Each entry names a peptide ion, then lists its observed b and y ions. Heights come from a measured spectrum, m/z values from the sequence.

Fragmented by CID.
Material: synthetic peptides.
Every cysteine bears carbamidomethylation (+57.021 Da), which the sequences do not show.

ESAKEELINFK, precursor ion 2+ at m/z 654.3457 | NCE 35
> 217.082	3% (b(2))
> 273.132	1% (b(5)++)
> 288.119	3% (b(3))
> 294.181	47% (y(2))
> 382.221	3% (y(6)++)
> 394.195	4% (b(7)++)
> 408.224	100% (y(3))
> 416.214	12% (b(4))
> 450.737	3% (b(8)++)
> 510.790	42% (y(8)++)
> 521.308	50% (y(4))
> 545.257	14% (b(5))
> 546.308	57% (y(9)++)
> 581.293	16% (b(10)++)
> 589.824	53% (y(10)++)
> 634.392	56% (y(5))
> 674.299	16% (b(6))
> 763.435	56% (y(6))
> 787.383	21% (b(7))
> 892.477	97% (y(7))
> 900.467	38% (b(8))
> 1014.510	30% (b(9))
> 1020.572	18% (y(8))
> 1091.609	9% (y(9))
> 1161.579	28% (b(10))
> 1178.642	1% (y(10))

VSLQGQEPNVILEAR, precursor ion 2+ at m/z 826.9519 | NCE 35
> 246.156	3% (y(2))
> 300.192	1% (b(3))
> 375.199	9% (y(3))
> 428.250	7% (b(4))
> 456.269	1% (y(8)++)
> 485.272	2% (b(5))
> 488.283	24% (y(4))
> 601.367	23% (y(5))
> 613.330	7% (b(6))
> 677.360	15% (y(12)++)
> 700.435	3% (y(6))
> 733.902	31% (y(13)++)
> 742.373	24% (b(7))
> 777.418	6% (y(14)++)
> 814.478	2% (y(7))
> 839.426	1% (b(8))
> 911.531	100% (y(8))
> 953.469	2% (b(9))
> 1040.573	37% (y(9))
> 1052.537	13% (b(10))
> 1165.621	15% (b(11))
> 1168.632	11% (y(10))
> 1225.654	44% (y(11))
> 1278.705	9% (b(12))
> 1353.712	3% (y(12))
> 1407.748	5% (b(13))
> 1466.796	1% (y(13))
> 1478.785	3% (b(14))

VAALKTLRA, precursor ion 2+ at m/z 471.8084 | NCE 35
> 171.113	23% (b(2))
> 230.648	1% (y(4)++)
> 242.150	48% (b(3))
> 242.168	48% (b(5)++)
> 246.156	3% (y(2))
> 292.692	1% (b(6)++)
> 294.695	12% (y(5)++)
> 349.234	1% (b(7)++)
> 351.237	17% (y(6)++)
> 355.234	11% (b(4))
> 359.240	12% (y(3))
> 386.756	100% (y(7)++)
> 422.274	82% (y(8)++)
> 427.285	28% (b(8)++)
> 460.288	83% (y(4))
> 483.329	2% (b(5))
> 584.377	4% (b(6))
> 588.383	89% (y(5))
> 697.461	1% (b(7))
> 701.467	29% (y(6))
> 772.504	29% (y(7))
> 843.541	3% (y(8))
> 853.562	1% (b(8))

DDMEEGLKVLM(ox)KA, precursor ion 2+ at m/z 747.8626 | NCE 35
> 218.150	5% (y(2))
> 231.061	1% (b(2))
> 353.220	1% (y(6)++)
> 362.102	6% (b(3))
> 365.185	11% (y(3))
> 409.762	1% (y(7)++)
> 438.273	2% (y(8)++)
> 478.269	18% (y(4))
> 491.144	11% (b(4))
> 502.794	13% (y(9)++)
> 509.232	3% (b(9)++)
> 565.774	1% (b(10)++)
> 567.315	10% (y(10)++)
> 577.338	21% (y(5))
> 620.187	6% (b(5))
> 632.836	100% (y(11)++)
> 639.291	10% (b(11)++)
> 677.208	12% (b(6))
> 690.349	50% (y(12)++)
> 703.339	18% (b(12)++)
> 705.433	32% (y(6))
> 790.292	25% (b(7))
> 818.517	7% (y(7))
> 875.538	40% (y(8))
> 918.387	4% (b(8))
> 1004.581	26% (y(9))
> 1017.456	32% (b(9))
> 1130.540	24% (b(10))
> 1133.623	10% (y(10))
> 1264.664	1% (y(11))
> 1277.575	22% (b(11))

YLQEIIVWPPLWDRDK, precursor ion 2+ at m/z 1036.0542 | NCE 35
> 405.213	3% (b(3))
> 418.241	4% (y(3))
> 533.268	2% (y(4))
> 534.256	7% (b(4))
> 647.340	10% (b(5))
> 656.346	1% (y(10)++)
> 712.888	1% (y(11)++)
> 719.347	5% (y(5))
> 760.424	12% (b(6))
> 769.430	3% (y(12)++)
> 832.431	3% (y(6))
> 833.951	4% (y(13)++)
> 859.492	14% (b(7))
> 905.488	3% (b(14)++)
> 929.484	11% (y(7))
> 954.523	1% (y(15)++)
> 963.001	2% (b(15)++)
> 1026.537	100% (y(8))
> 1045.572	9% (b(8))
> 1142.625	3% (b(9))
> 1212.616	63% (y(9))
> 1239.677	1% (b(10))
> 1311.684	32% (y(10))
> 1352.761	1% (b(11))
> 1424.769	25% (y(11))
> 1537.853	4% (y(12))
> 1538.841	5% (b(12))
> 1653.868	1% (b(13))
> 1666.895	3% (y(13))
> 1794.954	1% (y(14))
> 1809.969	1% (b(14))
> 1908.038	1% (y(15))
> 1924.996	1% (b(15))

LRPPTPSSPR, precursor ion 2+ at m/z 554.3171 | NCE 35
> 175.119	8% (y(1))
> 270.192	26% (b(2))
> 272.148	2% (y(5)++)
> 272.172	2% (y(2))
> 283.176	1% (b(5)++)
> 322.672	1% (y(6)++)
> 331.703	1% (b(6)++)
> 359.204	1% (y(3))
> 367.245	1% (b(3))
> 371.198	1% (y(7)++)
> 375.219	1% (b(7)++)
> 419.725	25% (y(8)++)
> 446.236	4% (y(4))
> 464.298	1% (b(4))
> 467.261	1% (b(9)++)
> 497.775	2% (y(9)++)
> 543.289	5% (y(5))
> 565.346	4% (b(5))
> 644.336	1% (y(6))
> 662.398	1% (b(6))
> 741.389	3% (y(7))
> 749.430	2% (b(7))
> 836.462	5% (b(8))
> 838.442	100% (y(8))
> 933.515	18% (b(9))
> 994.543	1% (y(9))

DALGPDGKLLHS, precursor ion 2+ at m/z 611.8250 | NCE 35
> 187.071	4% (b(2))
> 243.109	12% (y(2))
> 300.155	6% (b(3))
> 356.193	4% (y(3))
> 357.177	13% (b(4))
> 385.214	1% (y(7)++)
> 433.740	18% (y(8)++)
> 434.232	18% (b(9)++)
> 454.230	2% (b(5))
> 462.251	54% (y(9)++)
> 469.277	4% (y(4))
> 518.793	45% (y(10)++)
> 554.311	21% (y(11)++)
> 559.304	100% (b(11)++)
> 569.257	6% (b(6))
> 597.372	4% (y(5))
> 626.278	1% (b(7))
> 654.393	12% (y(6))
> 754.373	3% (b(8))
> 769.420	3% (y(7))
> 866.473	38% (y(8))
> 867.457	21% (b(9))
> 923.495	40% (y(9))
> 980.541	45% (b(10))
> 1036.579	2% (y(10))
> 1117.600	1% (b(11))

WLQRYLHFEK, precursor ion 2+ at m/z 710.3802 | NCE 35
> 276.155	5% (y(2))
> 300.171	2% (b(2))
> 337.187	1% (y(5)++)
> 374.200	1% (b(5)++)
> 418.719	1% (y(6)++)
> 423.224	23% (y(3))
> 428.229	1% (b(3))
> 430.742	1% (b(6)++)
> 496.769	1% (y(7)++)
> 499.272	36% (b(7)++)
> 560.283	27% (y(4))
> 572.806	39% (b(8)++)
> 584.330	6% (b(4))
> 617.341	7% (y(9)++)
> 637.327	100% (b(9)++)
> 673.367	7% (y(5))
> 747.394	7% (b(5))
> 836.430	4% (y(6))
> 860.478	45% (b(6))
> 992.531	6% (y(7))
> 997.537	52% (b(7))
> 1120.590	7% (y(8))
> 1144.605	27% (b(8))
> 1233.674	1% (y(9))
> 1273.648	8% (b(9))

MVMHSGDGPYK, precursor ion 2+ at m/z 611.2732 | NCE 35
> 231.116	24% (b(2))
> 290.142	9% (y(5)++)
> 293.627	2% (b(5)++)
> 310.176	4% (y(2))
> 318.653	2% (y(6)++)
> 322.138	1% (b(6)++)
> 362.157	11% (b(3))
> 362.169	11% (y(7)++)
> 379.652	4% (b(7)++)
> 407.229	9% (y(3))
> 408.162	2% (b(8)++)
> 430.698	41% (y(8)++)
> 456.689	4% (b(9)++)
> 464.250	100% (y(4))
> 496.219	97% (y(9)++)
> 499.216	30% (b(4))
> 538.220	10% (b(10)++)
> 545.753	33% (y(10)++)
> 579.277	86% (y(5))
> 586.248	24% (b(5))
> 636.299	23% (y(6))
> 643.269	6% (b(6))
> 723.331	85% (y(7))
> 758.296	73% (b(7))
> 815.317	4% (b(8))
> 860.390	53% (y(8))
> 912.370	6% (b(9))
> 991.430	72% (y(9))
> 1075.434	25% (b(10))
> 1090.499	6% (y(10))

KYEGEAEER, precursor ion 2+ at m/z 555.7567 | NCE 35
> 175.119	8% (y(1))
> 292.166	10% (b(2))
> 304.140	46% (b(5)++)
> 304.162	46% (y(2))
> 317.146	1% (y(5)++)
> 404.180	6% (b(7)++)
> 410.178	1% (y(7)++)
> 421.208	10% (b(3))
> 433.204	4% (y(3))
> 468.701	2% (b(8)++)
> 478.230	2% (b(4))
> 491.709	7% (y(8)++)
> 504.241	19% (y(4))
> 607.272	6% (b(5))
> 633.284	5% (y(5))
> 678.309	2% (b(6))
> 690.305	50% (y(6))
> 807.352	38% (b(7))
> 819.348	71% (y(7))
> 936.395	8% (b(8))
> 982.411	100% (y(8))

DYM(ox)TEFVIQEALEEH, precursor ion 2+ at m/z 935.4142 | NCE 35
> 279.098	1% (b(2))
> 285.119	4% (y(2))
> 414.162	31% (y(3))
> 426.133	7% (b(3))
> 428.196	1% (y(7)++)
> 527.181	38% (b(4))
> 527.246	38% (y(4))
> 534.272	1% (y(9)++)
> 598.283	26% (y(5))
> 656.223	22% (b(5))
> 672.328	1% (y(11)++)
> 727.326	36% (y(6))
> 796.369	20% (y(13)++)
> 803.292	26% (b(6))
> 855.384	61% (y(7))
> 877.901	6% (y(14)++)
> 902.360	62% (b(7))
> 968.468	98% (y(8))
> 1015.444	52% (b(8))
> 1067.537	60% (y(9))
> 1143.503	14% (b(9))
> 1214.605	100% (y(10))
> 1272.545	24% (b(10))
> 1343.582	54% (b(11))
> 1343.648	54% (y(11))
> 1444.695	16% (y(12))
> 1456.667	51% (b(12))
> 1585.709	10% (b(13))
> 1591.731	1% (y(13))
> 1714.752	6% (b(14))
> 1754.794	1% (y(14))